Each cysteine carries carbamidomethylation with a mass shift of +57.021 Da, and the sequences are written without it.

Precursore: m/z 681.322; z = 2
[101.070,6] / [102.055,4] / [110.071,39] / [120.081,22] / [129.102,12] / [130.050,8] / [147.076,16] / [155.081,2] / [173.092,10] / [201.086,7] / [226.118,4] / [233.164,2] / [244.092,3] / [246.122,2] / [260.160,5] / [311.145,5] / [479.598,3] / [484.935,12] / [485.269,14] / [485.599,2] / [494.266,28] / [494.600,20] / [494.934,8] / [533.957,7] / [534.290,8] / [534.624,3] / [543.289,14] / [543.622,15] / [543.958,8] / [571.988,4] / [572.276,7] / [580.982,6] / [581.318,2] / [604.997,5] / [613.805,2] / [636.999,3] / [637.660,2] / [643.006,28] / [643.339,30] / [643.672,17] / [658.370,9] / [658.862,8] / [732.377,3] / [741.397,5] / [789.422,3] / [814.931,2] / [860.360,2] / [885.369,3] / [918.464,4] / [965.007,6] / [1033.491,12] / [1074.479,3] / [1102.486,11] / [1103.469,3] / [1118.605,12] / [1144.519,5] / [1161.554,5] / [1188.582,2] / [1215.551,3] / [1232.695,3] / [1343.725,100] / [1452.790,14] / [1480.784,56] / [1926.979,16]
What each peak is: {"147.076": "y1+", "260.160": "y2+", "789.422": "y6+", "918.464": "y7+", "1033.491": "y8+", "1161.554": "y9+", "201.086": "b2+", "860.360": "b7+", "1102.486": "b9+", "1215.551": "b10+", "130.050": "y1-NH3+", "485.269": "y4-NH3+", "1144.519": "y9-NH3+", "572.276": "y9-H2O++", "173.092": "a2+", "1074.479": "a9+", "101.070": "immonium Q", "102.055": "immonium E"}
Proposed sequence: AEQDEMRLELQ, 98%
PTMs: none; Theoretical neutral mass: 1360.6293 Da; Intensity explained: 18%; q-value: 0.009; Protein match: Somatostatin (Sst, P60041); Species: Mus musculus; Neutral mass: 1360.629 Da

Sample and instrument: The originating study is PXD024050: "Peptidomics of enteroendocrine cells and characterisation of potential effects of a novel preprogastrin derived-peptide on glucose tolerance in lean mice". Taxon: Mus musculus. Enzyme: none (no digestion step). Data acquired on Q Exactive.